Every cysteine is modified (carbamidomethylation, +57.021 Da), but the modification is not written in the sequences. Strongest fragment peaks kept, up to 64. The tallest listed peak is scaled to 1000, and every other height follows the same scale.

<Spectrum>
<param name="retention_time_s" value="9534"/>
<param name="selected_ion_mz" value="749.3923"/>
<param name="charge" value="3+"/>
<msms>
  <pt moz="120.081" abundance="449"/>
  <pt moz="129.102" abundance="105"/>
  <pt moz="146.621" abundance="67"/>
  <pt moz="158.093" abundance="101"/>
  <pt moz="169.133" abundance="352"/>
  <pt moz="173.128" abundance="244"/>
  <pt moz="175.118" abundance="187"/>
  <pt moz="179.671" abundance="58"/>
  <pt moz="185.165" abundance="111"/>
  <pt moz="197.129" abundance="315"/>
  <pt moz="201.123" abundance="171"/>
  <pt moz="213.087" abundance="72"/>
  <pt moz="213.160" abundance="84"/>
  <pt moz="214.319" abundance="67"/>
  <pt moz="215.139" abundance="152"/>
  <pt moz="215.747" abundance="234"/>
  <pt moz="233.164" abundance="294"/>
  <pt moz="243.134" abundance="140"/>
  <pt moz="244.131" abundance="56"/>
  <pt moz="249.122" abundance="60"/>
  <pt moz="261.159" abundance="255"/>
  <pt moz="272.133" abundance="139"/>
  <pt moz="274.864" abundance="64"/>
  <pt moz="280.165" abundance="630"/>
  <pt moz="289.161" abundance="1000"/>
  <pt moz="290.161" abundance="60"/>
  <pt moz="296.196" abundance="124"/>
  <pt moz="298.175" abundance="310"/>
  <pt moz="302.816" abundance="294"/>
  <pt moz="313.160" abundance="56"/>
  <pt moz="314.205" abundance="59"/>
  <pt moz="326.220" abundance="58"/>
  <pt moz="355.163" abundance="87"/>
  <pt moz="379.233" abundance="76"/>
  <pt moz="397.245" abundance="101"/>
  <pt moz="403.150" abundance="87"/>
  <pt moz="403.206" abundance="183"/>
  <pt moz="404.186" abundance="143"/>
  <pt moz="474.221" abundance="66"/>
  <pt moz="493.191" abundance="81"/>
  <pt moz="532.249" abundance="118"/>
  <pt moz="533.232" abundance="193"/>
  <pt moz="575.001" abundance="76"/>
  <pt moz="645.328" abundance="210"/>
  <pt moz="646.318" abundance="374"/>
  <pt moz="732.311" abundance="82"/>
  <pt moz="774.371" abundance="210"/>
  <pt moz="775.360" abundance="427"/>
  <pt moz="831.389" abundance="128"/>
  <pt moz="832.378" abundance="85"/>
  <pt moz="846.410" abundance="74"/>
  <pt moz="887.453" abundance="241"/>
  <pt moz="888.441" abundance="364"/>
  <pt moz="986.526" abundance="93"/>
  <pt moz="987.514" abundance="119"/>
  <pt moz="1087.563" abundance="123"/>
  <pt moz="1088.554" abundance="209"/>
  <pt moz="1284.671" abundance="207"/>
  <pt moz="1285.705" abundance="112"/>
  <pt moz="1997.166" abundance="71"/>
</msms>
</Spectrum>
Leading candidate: IFTEDGVSIPVTVIEIEN[+0.9840]NR (almost certain, 98%)
Calculated mass: 2245.1478 Da
Precursor mass error: +3.2 ppm
Bonds covered: 11 of 19
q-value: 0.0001
Measured neutral mass: 2245.155 Da
Order taken from the database: I1-F2, T3-I9, P10-V11
Interpreted peaks: 120.081 (Imm-F), 158.093 (y1-NH3), 169.133 (int. PV-CO), 173.128 (int. SI-CO), 175.118 (y1), 185.165 (int. VI-CO), 197.129 (int. PV), 201.123 (int. SI), 213.160 (int. VI), 215.139 (int. IE-CO), 233.164 (a2), 243.134 (int. IE), 244.131 (int. GVS), 249.122 (int. FT), 261.159 (b2), 272.133 (y2-NH3), 280.165 (int. SIP-H2O), 289.161 (y2), 296.196 (int. TVI-H2O), 298.175 (int. SIP), 314.205 (int. TVI), 397.245 (int. VSIP), 404.186 (y3), 493.191 (int. FTED), 533.232 (y4), 646.318 (y5), 775.360 (y6), 831.389 (b8-H2O), 888.441 (y7), 987.514 (y8), 1088.554 (y9), 1284.671 (y11)

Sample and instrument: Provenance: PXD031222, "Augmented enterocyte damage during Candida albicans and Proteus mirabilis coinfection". The study's record names Candida albicans and Proteus mirabilis HI4320. Sample conditions: strain: HI4320; medium: KBM cell culture medium; treatment: none (unconditioned medium); time: 5 h. Enzymatic digestion was performed using trypsin. Instrument for these spectra: Q Exactive HF.